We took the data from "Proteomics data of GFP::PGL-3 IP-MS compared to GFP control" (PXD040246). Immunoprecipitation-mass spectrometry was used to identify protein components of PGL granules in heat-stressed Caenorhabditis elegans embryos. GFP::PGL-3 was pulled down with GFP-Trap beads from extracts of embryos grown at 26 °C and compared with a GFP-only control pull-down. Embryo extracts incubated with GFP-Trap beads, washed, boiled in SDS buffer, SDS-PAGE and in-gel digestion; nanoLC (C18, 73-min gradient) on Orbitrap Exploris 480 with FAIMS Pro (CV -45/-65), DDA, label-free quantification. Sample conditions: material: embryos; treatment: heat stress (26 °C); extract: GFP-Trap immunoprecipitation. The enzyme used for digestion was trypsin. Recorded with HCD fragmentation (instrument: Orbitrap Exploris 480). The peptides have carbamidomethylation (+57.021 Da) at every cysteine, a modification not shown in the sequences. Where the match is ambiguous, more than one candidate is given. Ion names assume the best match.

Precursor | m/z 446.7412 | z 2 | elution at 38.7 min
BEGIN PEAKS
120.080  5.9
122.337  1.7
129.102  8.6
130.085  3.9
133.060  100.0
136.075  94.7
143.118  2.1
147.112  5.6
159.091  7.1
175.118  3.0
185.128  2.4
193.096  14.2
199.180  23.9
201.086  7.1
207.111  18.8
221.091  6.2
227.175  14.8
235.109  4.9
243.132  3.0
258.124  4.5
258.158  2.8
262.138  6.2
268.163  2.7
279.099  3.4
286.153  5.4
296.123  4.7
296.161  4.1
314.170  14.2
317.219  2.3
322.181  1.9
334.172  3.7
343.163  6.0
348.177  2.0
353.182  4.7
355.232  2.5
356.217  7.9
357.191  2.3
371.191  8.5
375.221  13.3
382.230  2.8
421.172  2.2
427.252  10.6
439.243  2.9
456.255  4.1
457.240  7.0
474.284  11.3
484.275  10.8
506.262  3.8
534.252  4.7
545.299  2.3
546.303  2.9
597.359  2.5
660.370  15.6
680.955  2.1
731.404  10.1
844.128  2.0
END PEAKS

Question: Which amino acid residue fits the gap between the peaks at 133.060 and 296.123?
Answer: Gap 163.063: tyrosine (Y), residue mass 163.063.

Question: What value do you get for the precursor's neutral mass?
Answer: M = (m/z − 1.00728) × 2 = 891.468 Da.

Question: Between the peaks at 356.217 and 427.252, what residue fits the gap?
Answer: Here the gap is 71.035, a match for alanine (A) with its residue mass of 71.037.

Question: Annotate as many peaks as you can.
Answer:
133.060: y_1
296.123: y_2
227.175: b_2
356.217: b_3
427.252: b_4
597.359: b_6
279.099: y_2-NH3
199.180: a_2
185.128: int AL
193.096: int GY-CO
201.086: int EA
221.091: int GY
243.132: int IE
296.161: int IEA-H2O
314.170: int IEA
334.172: int LGY
371.191: int EALG
136.075: imm Y

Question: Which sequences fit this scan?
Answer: IIEALGYN (good)

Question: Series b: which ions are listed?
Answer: b2, b3, b4 and b6.